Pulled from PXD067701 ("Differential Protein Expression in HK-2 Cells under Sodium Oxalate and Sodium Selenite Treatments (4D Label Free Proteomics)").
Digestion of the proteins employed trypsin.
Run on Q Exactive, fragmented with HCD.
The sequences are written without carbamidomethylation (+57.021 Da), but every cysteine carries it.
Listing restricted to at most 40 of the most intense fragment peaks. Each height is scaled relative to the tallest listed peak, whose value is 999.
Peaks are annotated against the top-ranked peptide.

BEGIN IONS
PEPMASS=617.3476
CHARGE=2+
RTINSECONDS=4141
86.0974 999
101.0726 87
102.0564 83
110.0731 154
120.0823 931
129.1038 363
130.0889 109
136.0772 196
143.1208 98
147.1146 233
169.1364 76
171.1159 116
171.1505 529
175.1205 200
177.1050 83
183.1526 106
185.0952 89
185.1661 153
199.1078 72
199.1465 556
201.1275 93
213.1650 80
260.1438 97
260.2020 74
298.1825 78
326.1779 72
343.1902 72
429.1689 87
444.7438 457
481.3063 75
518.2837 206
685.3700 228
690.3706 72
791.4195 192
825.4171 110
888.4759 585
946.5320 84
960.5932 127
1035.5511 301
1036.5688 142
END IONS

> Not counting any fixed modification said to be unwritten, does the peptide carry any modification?
The answer is no.

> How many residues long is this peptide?
Residue count: 11.

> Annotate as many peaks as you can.
147.1146 y1 | 260.2020 y2 | 690.3706 y6 | 791.4195 y7 | 888.4759 y8 | 444.7438 y8(2+) | 1035.5511 y9 | 518.2837 y9(2+) | 199.1465 b2 | 129.1038 y1-H2O | 130.0889 y1-NH3 | 171.1505 a2 | 201.1275 internal IS | 429.1689 internal PTDD | 86.0974 immonium L/I | 120.0823 immonium F

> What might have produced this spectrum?
VVFPTDDISLK, 99%